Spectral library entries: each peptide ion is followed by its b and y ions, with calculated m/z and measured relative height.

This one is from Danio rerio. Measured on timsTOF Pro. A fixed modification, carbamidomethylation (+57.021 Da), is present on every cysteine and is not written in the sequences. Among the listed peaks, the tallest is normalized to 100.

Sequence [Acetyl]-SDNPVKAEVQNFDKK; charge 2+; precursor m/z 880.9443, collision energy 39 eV
mz:275.208; I:68; ion:y2
mz:359.120; I:75; ion:b3
mz:390.235; I:39; ion:y3
mz:456.173; I:100; ion:b4
mz:537.303; I:49; ion:y4
mz:555.241; I:75; ion:b5
mz:651.346; I:35; ion:y5
mz:683.336; I:28; ion:b6
mz:754.373; I:32; ion:b7
mz:779.405; I:85; ion:y6
mz:878.473; I:32; ion:y7
mz:883.416; I:64; ion:b8
mz:982.484; I:19; ion:b9
mz:1007.516; I:49; ion:y8
mz:1078.553; I:62; ion:y9
mz:1110.543; I:48; ion:b10
mz:1206.648; I:59; ion:y10
mz:1305.716; I:35; ion:y11
mz:1402.769; I:43; ion:y12
mz:1486.681; I:33; ion:b13

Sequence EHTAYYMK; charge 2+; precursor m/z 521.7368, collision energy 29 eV
mz:267.109; I:81; ion:b2
mz:278.153; I:81; ion:y2
mz:368.156; I:66; ion:b3
mz:439.194; I:68; ion:b4
mz:441.217; I:100; ion:y3
mz:602.257; I:87; ion:b5
mz:604.280; I:17; ion:y4
mz:675.317; I:94; ion:y5
mz:765.320; I:12; ion:b6
mz:776.365; I:64; ion:y6

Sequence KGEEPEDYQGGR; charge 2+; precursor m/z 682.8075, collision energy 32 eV
mz:232.140; I:23; ion:y2
mz:289.162; I:52; ion:y3
mz:315.166; I:27; ion:b3
mz:417.220; I:24; ion:y4
mz:444.209; I:97; ion:b4
mz:541.262; I:37; ion:b5
mz:580.284; I:75; ion:y5
mz:670.304; I:10; ion:b6
mz:695.311; I:22; ion:y6
mz:785.331; I:18; ion:b7
mz:824.353; I:33; ion:y7
mz:921.406; I:100; ion:y8
mz:948.395; I:22; ion:b8
mz:1050.449; I:20; ion:y9
mz:1179.491; I:14; ion:y10
mz:1236.513; I:7; ion:y11

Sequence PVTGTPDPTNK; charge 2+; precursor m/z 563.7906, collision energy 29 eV
mz:197.128; I:45; ion:b2
mz:261.156; I:25; ion:y2
mz:298.176; I:35; ion:b3
mz:355.198; I:30; ion:b4
mz:362.203; I:27; ion:y3
mz:456.245; I:13; ion:b5
mz:459.256; I:100; ion:y4
mz:553.298; I:14; ion:b6
mz:574.283; I:8; ion:y5
mz:668.325; I:11; ion:b7
mz:671.336; I:62; ion:y6
mz:772.384; I:22; ion:y7
mz:829.405; I:59; ion:y8
mz:930.453; I:27; ion:y9
mz:1029.521; I:38; ion:y10

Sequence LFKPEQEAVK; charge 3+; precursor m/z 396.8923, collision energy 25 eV
mz:317.218; I:35; ion:y3
mz:400.711; I:100; ion:y7++
mz:446.261; I:26; ion:y4
mz:464.759; I:72; ion:y8++
mz:538.293; I:41; ion:y9++
mz:574.320; I:20; ion:y5
mz:703.362; I:35; ion:y6
mz:743.409; I:13; ion:b6
mz:800.415; I:58; ion:y7
mz:872.451; I:59; ion:b7

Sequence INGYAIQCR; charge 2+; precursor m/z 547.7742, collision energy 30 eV
mz:285.156; I:41; ion:b3
mz:335.150; I:46; ion:y2
mz:448.219; I:61; ion:b4
mz:463.208; I:59; ion:y3
mz:576.292; I:58; ion:y4
mz:632.340; I:21; ion:b6
mz:647.329; I:100; ion:y5
mz:810.393; I:21; ion:y6
mz:867.414; I:59; ion:y7
mz:981.457; I:53; ion:y8

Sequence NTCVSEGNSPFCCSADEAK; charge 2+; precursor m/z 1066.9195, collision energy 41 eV
mz:216.098; I:56; ion:b2
mz:347.193; I:39; ion:y3
mz:376.129; I:52; ion:b3
mz:462.219; I:60; ion:y4
mz:475.197; I:43; ion:b4
mz:533.257; I:29; ion:y5
mz:562.229; I:93; ion:b5
mz:620.289; I:40; ion:y6
mz:691.272; I:9; ion:b6
mz:748.293; I:100; ion:b7
mz:780.319; I:39; ion:y7
mz:862.336; I:44; ion:b8
mz:940.350; I:11; ion:y8
mz:949.368; I:37; ion:b9
mz:1046.421; I:26; ion:b10
mz:1184.471; I:25; ion:y10
mz:1271.503; I:11; ion:y11
mz:1442.568; I:43; ion:y13
mz:1658.642; I:9; ion:y15

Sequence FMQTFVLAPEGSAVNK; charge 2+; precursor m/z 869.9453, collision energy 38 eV
mz:261.156; I:11; ion:y2
mz:279.116; I:27; ion:b2
mz:360.224; I:24; ion:y3
mz:407.175; I:77; ion:b3
mz:431.261; I:12; ion:y4
mz:508.222; I:47; ion:b4
mz:518.293; I:15; ion:y5
mz:575.315; I:25; ion:y6
mz:655.291; I:33; ion:b5
mz:704.357; I:11; ion:y7
mz:754.359; I:32; ion:b6
mz:801.410; I:100; ion:y8
mz:867.443; I:4; ion:b7
mz:872.447; I:43; ion:y9
mz:938.480; I:6; ion:b8
mz:985.531; I:54; ion:y10
mz:1084.600; I:9; ion:y11
mz:1221.597; I:5; ion:b11
mz:1231.668; I:22; ion:y12
mz:1332.716; I:10; ion:y13

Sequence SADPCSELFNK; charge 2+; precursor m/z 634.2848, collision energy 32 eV
mz:274.103; I:28; ion:b3
mz:371.156; I:24; ion:b4
mz:408.224; I:61; ion:y3
mz:650.351; I:20; ion:y5
mz:737.383; I:100; ion:y6
mz:860.345; I:52; ion:b8
mz:897.413; I:91; ion:y7
mz:994.466; I:78; ion:y8

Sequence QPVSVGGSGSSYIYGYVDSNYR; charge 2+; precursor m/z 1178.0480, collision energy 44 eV
mz:325.187; I:100; ion:b3
mz:338.182; I:61; ion:y2
mz:412.219; I:32; ion:b4
mz:511.287; I:48; ion:b5
mz:539.257; I:49; ion:y4
mz:568.309; I:15; ion:b6
mz:625.330; I:12; ion:b7
mz:654.284; I:32; ion:y5
mz:712.362; I:35; ion:b8
mz:753.353; I:31; ion:y6
mz:769.384; I:63; ion:b9
mz:856.416; I:12; ion:b10
mz:916.416; I:40; ion:y7
mz:973.437; I:25; ion:y8
mz:1106.511; I:25; ion:b12
mz:1136.501; I:17; ion:y9
mz:1219.595; I:41; ion:b13
mz:1249.585; I:27; ion:y10
mz:1643.734; I:39; ion:y14

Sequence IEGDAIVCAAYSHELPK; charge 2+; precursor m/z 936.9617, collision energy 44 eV
mz:244.166; I:98; ion:y2
mz:300.155; I:59; ion:b3
mz:357.250; I:64; ion:y3
mz:415.182; I:30; ion:b4
mz:486.219; I:100; ion:b5
mz:486.292; I:70; ion:y4
mz:599.304; I:92; ion:b6
mz:623.351; I:47; ion:y5
mz:698.372; I:40; ion:b7
mz:710.383; I:10; ion:y6
mz:858.403; I:50; ion:b8
mz:873.446; I:45; ion:y7
mz:929.440; I:35; ion:b9
mz:944.484; I:62; ion:y8
mz:1015.521; I:26; ion:y9
mz:1163.540; I:12; ion:b11
mz:1175.551; I:31; ion:y10
mz:1274.620; I:11; ion:y11
mz:1387.704; I:11; ion:y12
mz:1458.741; I:10; ion:y13
mz:1630.789; I:32; ion:y15

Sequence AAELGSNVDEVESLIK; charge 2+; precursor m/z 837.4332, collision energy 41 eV
mz:260.197; I:24; ion:y2
mz:272.124; I:100; ion:b3
mz:373.281; I:19; ion:y3
mz:385.208; I:54; ion:b4
mz:442.230; I:41; ion:b5
mz:460.313; I:42; ion:y4
mz:529.262; I:27; ion:b6
mz:589.356; I:43; ion:y5
mz:643.305; I:36; ion:b7
mz:688.424; I:41; ion:y6
mz:742.373; I:10; ion:b8
mz:817.467; I:41; ion:y7
mz:857.400; I:25; ion:b9
mz:932.494; I:12; ion:y8
mz:1031.562; I:36; ion:y9
mz:1145.605; I:8; ion:y10
mz:1214.554; I:27; ion:b12
mz:1289.658; I:20; ion:y12

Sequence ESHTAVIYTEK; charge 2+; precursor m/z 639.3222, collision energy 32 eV
mz:276.155; I:35; ion:y2
mz:354.141; I:67; ion:b3
mz:377.203; I:85; ion:y3
mz:455.188; I:55; ion:b4
mz:526.226; I:100; ion:b5
mz:540.266; I:72; ion:y4
mz:625.294; I:29; ion:b6
mz:653.350; I:69; ion:y5
mz:738.378; I:78; ion:b7
mz:752.419; I:44; ion:y6
mz:823.456; I:76; ion:y7
mz:901.441; I:39; ion:b8
mz:924.504; I:90; ion:y8
mz:1061.563; I:18; ion:y9
mz:1131.532; I:18; ion:b10
mz:1148.595; I:10; ion:y10

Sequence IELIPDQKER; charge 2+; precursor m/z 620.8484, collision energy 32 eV
mz:243.134; I:29; ion:b2
mz:304.162; I:7; ion:y2
mz:356.218; I:100; ion:b3
mz:432.257; I:18; ion:y3
mz:469.302; I:12; ion:b4
mz:560.315; I:17; ion:y4
mz:675.342; I:20; ion:y5
mz:772.395; I:40; ion:y6
mz:885.479; I:8; ion:y7
mz:998.563; I:12; ion:y8
mz:1127.605; I:3; ion:y9